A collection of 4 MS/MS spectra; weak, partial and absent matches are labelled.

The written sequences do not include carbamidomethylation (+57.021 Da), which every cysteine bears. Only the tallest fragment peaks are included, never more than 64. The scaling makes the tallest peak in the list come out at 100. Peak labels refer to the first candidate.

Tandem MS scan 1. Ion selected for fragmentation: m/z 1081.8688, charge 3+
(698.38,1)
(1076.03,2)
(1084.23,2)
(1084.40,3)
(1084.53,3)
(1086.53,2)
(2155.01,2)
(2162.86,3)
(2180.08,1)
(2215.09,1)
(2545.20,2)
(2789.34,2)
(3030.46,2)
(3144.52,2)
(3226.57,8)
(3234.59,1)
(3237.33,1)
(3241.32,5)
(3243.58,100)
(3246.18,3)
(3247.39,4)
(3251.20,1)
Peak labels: 2789.34 [y(25)+]; 3030.46 [y(27)+]; 3144.52 [y(28)+]; 698.38 [b(7)+]; 3243.58 [prec+]
Hits: {"VNQIGSVTESLQACK[hydroxyisobutyryl]LAQSN[Deamidated]GWGVMVSHR": 0.35}
Observed mass: 3242.585 Da

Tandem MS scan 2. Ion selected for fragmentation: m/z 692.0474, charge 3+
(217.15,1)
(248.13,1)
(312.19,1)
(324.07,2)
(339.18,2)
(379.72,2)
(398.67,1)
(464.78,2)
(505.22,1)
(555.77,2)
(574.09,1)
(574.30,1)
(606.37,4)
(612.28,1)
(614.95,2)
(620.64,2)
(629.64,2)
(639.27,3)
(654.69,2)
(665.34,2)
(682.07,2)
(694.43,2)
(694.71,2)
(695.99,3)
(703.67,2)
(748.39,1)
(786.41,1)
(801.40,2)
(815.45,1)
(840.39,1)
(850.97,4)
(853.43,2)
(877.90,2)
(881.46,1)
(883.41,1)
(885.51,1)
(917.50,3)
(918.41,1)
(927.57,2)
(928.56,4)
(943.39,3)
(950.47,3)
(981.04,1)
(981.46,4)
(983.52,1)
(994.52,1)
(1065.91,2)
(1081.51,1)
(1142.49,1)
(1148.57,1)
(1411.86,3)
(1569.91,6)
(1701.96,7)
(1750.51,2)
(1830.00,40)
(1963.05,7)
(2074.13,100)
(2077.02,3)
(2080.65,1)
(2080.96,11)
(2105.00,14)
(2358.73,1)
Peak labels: 606.37 [y(12)++]; 1411.86 [y(13)+]; 1569.91 [y(15)+]; 850.97 [y(16)++]; 1830.00 [y(17)+]; 981.04 [y(18)++]; 505.22 [b(4)+]; 574.30 [b(10)++]; 2074.13 [prec+]
Hits: {"IMEMSAK[Lactyl]GVKPITLELGGK": 0.35}
Observed mass: 2073.120 Da

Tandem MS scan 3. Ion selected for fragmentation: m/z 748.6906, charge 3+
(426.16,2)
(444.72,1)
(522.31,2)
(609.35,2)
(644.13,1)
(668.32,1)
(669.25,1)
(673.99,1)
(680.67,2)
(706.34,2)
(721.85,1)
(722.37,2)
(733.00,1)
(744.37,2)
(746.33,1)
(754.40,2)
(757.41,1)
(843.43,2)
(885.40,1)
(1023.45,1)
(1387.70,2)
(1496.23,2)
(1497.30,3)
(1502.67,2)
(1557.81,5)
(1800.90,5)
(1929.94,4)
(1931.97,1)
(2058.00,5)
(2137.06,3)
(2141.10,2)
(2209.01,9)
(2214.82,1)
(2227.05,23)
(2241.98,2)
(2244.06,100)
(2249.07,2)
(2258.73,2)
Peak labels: 609.35 [y(5)+]; 1387.70 [y(11)+]; 1557.81 [y(13)+]; 843.43 [y(14)++]; 1800.90 [y(15)+]; 1929.94 [y(16)+]; 2058.00 [y(17)+]; 426.16 [b(4)-H2O+]; 669.25 [b(6)-H2O+]; 2244.06 [prec+]
Hits: {"EGQEDQGLTK[hydroxyisobutyryl]DFSNSPLHR": 0.35}
Observed mass: 2243.050 Da

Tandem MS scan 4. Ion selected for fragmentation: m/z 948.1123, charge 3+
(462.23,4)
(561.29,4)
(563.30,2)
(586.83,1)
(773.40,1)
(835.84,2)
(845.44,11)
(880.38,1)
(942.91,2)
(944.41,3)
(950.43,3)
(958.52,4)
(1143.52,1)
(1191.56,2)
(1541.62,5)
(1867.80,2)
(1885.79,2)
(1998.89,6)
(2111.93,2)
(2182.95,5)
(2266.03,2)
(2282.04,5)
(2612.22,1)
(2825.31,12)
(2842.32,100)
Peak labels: 462.23 [y(4)+]; 561.29 [y(5)+]; 845.44 [y(8)+]; 958.52 [y(9)+]; 586.83 [y(10)++]; 880.38 [b(7)+]; 1541.62 [b(13)+]; 835.84 [b(14)++]; 942.91 [b(15)++]; 2111.93 [b(17)+]; 2182.95 [b(18)+]; 2282.04 [b(19)+]; 1867.80 [b(15)-NH3+]; 2842.32 [prec+]
Hits: {"KQEDFMTTMDANEEK[hydroxyisobutyryl]INAVVETGR": 0.40}
Observed mass: 2841.315 Da

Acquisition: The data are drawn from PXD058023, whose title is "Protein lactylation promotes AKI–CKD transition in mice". This sample is of Mus musculus origin. The proteins were cleaved with trypsin. MS used: timsTOF Pro. The software merged each recognised isotope cluster into one peak at charge 1.